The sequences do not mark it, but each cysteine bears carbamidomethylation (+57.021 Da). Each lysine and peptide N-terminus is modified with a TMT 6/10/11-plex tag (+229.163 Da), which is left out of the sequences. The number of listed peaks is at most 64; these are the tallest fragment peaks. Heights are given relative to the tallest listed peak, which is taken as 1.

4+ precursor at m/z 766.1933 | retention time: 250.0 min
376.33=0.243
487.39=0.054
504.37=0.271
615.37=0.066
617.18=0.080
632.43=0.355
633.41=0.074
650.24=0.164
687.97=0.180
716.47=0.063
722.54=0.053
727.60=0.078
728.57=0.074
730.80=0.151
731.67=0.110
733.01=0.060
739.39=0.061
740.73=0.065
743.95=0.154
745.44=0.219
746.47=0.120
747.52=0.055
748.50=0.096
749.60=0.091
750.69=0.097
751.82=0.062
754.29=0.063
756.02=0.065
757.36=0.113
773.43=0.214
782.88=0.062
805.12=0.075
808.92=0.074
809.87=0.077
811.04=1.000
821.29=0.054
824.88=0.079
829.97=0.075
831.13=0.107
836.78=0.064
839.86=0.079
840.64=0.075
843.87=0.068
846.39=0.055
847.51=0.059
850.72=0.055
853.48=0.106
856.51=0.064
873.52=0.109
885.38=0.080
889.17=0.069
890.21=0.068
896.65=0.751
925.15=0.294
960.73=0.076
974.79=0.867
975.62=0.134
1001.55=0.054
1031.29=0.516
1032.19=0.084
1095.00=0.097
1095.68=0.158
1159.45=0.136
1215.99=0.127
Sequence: LVIPIDGSHWLSMLGVIQQLQQK (near certain)
PTMs: only the fixed ones | Calculated monoisotopic mass: 3060.7564 Da | Share of listed intensity explained: 47% | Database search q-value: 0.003 | Measured neutral mass: 3060.744 Da | Stretches of unproven order: L1-L14
Peaks accounted for:
376.33,y1
487.39,y2-17
504.37,y2
615.37,y3-17
632.43,y3
633.41,y3 isotope
745.44,y4
746.47,y4 isotope
856.51,y5-17
873.52,y5
896.65,b14^2
925.15,b15^2
974.79,b16^2
1001.55,y6
1031.29,b17^2
1095.00,b18^2
1159.45,b19^2
1215.99,b20^2

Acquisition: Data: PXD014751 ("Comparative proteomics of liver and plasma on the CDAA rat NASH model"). The biological material was derived from Rattus norvegicus. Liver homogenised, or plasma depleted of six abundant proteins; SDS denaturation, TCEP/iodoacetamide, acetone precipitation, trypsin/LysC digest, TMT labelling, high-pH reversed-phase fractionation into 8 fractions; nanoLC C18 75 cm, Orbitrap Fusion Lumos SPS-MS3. Conditions of this sample: strain: Han Wistar (RjHan:WI); time: 12 weeks on diet; diet: CDAA and CSAA animals mixed in one TMT plex. Protein cleavage by trypsin. Fragmentation by CID; spectra measured on Orbitrap Fusion Lumos. Expect fragment mass errors of up to 0.5 m/z.